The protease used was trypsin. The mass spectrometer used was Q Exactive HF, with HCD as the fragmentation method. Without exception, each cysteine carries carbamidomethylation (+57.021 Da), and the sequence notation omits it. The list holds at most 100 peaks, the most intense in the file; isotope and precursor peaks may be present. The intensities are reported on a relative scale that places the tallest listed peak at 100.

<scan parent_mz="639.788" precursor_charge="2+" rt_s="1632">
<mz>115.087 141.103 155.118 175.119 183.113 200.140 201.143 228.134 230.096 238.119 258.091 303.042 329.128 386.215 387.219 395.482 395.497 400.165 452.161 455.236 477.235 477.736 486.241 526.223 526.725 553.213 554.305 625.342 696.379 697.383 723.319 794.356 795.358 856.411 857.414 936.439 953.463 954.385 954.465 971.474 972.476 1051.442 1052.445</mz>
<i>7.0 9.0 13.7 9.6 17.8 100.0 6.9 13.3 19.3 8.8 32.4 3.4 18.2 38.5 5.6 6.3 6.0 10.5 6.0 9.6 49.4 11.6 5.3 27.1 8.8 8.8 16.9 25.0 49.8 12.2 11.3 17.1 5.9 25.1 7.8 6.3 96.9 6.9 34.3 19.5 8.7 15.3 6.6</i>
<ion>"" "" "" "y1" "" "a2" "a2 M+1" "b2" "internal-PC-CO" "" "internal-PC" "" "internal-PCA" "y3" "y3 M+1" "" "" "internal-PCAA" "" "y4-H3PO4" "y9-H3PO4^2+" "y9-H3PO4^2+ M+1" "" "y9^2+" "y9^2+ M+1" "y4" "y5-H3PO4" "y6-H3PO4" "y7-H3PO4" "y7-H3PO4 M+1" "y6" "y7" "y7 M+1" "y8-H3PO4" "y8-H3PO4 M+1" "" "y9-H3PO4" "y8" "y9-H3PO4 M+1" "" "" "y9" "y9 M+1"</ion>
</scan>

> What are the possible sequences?
NIPCAAVS(ph)PNR
P(correct): 0.99

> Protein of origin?
Krueppel-like factor 10 (KLF10, Q13118), residues 199 to 209.

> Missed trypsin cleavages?
Zero.